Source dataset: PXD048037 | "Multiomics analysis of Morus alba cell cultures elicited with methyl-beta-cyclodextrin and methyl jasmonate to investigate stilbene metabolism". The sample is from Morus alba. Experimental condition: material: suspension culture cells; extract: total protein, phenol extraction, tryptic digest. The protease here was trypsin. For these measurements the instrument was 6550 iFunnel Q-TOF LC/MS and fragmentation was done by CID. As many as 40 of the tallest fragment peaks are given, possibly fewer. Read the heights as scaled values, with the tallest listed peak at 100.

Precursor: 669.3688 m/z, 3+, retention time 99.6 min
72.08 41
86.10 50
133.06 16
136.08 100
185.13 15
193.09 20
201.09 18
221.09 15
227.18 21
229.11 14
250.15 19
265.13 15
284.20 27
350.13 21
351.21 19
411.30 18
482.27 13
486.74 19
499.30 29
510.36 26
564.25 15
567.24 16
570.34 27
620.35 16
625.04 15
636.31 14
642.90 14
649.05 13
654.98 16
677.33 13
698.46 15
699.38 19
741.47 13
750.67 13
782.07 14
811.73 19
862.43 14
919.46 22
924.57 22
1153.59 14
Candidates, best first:
1. LAVLLISDVYGYEAPNLR - 0.99
Mods: none
Formula: C93H148N22O27
Error: -1.9 ppm
Intensity explained: 58%
Bonds covered: 9 of 17
Measured neutral mass: 2005.085 Da
Residues the ladder does not order: L1-A2, I6-V9, P15-R18
Fragment annotation:
72.08 41 immonium V
86.10 50 immonium L/I
133.06 16 ?
136.08 100 immonium Y
185.13 15 b2
193.09 20 ?
201.09 18 internal-EA
221.09 15 ?
227.18 21 internal-LL
229.11 14 ?
250.15 19 y4++
265.13 15 ?
284.20 27 b3
350.13 21 internal-GYE
351.21 19 ?
411.30 18 ?
482.27 13 y4-NH3
486.74 19 ?
499.30 29 y4
510.36 26 b5
564.25 15 ?
567.24 16 ?
570.34 27 y5
620.35 16 ?
625.04 15 ?
636.31 14 ?
642.90 14 ?
649.05 13 ?
654.98 16 ?
677.33 13 ?
698.46 15 ?
699.38 19 y6
741.47 13 ?
750.67 13 ?
782.07 14 ?
811.73 19 ?
862.43 14 y7
919.46 22 y8
924.57 22 b9
1153.59 14 ?